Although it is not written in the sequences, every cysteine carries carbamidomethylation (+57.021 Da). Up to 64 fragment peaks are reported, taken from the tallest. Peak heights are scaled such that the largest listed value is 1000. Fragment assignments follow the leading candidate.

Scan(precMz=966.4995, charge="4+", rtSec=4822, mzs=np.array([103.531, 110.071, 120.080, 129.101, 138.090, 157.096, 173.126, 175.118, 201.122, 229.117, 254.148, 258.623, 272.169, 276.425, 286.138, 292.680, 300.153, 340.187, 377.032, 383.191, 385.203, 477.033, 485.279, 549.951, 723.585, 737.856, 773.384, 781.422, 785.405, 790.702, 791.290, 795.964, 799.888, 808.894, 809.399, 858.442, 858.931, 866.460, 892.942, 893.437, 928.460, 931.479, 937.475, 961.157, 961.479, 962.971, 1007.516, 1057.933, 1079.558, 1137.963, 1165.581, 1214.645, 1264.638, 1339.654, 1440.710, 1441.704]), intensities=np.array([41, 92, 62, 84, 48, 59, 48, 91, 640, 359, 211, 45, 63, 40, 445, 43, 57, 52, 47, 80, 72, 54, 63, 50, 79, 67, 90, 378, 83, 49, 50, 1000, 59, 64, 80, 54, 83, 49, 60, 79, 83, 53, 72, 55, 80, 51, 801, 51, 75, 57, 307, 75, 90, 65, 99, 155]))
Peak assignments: y1 +R (175.118) | y2 +P (272.169) | y5 +AAA (485.279) | y8 +PAQ (781.422) | y10 +PE (1007.516) | y12 +SA (1165.581) | y28 3+ (928.460) | y29 2+ +P (1440.710) | b2 +DL (229.117) | b3 +G (286.138) | b4 +V (385.203) | b8 (785.405) | b25 2+ (1264.638) | y9-NH3 (893.437) | y27-H2O 2+ (1339.654) | b9-H2O (866.460) | a2 (201.122) | int(GV-CO) (129.101) | int(GV) (157.096) | int(DLA) (300.153) | int(PDGI) (383.191) | imm H (110.071)
Rank 1: DLGVDLATVVPSGPDGIITREDVHAAVSAPEPAQAAAPR - 0.90
Formula: C167H272N48O57 | Theoretical neutral mass: 3861.9861 Da | Error: -4.4 ppm | Backbone bonds with an ion: 13 of 38 | Protein's organism: Streptomyces coelicolor | Order taken from the database: D1-L2, D5-T8, S12-A25, A26-V27, S28-A29, P30-E31, P32-Q34

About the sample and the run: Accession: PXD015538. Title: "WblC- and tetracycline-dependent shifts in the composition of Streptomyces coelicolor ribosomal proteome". The sample is from Streptomyces coelicolor A3(2). Conditions of this sample: strain: A3(2); material: 70S ribosome fraction; genotype: wild type; treatment: untreated. Proteolysis was carried out with trypsin. Acquired on Q Exactive with HCD.